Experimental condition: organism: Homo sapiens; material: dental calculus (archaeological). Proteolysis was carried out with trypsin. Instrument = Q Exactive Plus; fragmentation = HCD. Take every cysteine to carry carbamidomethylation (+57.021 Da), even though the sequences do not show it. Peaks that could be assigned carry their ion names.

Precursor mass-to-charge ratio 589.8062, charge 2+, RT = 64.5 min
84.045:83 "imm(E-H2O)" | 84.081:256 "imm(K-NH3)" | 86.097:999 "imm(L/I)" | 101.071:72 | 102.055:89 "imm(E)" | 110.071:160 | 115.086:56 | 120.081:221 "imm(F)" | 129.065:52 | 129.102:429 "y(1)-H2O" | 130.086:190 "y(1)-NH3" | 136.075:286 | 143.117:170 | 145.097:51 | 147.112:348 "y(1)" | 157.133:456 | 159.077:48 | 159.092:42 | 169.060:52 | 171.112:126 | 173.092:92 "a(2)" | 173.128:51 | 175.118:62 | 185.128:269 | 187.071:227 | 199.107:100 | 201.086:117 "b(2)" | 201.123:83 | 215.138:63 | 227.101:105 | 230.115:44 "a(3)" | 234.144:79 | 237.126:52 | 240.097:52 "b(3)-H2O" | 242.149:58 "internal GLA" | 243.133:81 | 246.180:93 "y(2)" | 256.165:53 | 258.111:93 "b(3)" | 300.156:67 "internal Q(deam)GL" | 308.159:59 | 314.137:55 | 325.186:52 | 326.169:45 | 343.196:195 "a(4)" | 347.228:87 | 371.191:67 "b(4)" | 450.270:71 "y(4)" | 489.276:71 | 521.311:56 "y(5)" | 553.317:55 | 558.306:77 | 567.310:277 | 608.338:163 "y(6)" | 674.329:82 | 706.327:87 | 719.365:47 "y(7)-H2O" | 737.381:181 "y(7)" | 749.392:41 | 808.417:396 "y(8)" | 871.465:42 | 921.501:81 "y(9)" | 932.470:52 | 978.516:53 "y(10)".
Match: AQ(deam)GLAESAGFVK
Confidence in the match: confident
Modifications: deamidation on Q2
Chemical formula: C52H83N13O18
Precursor mass error: -0.0 ppm
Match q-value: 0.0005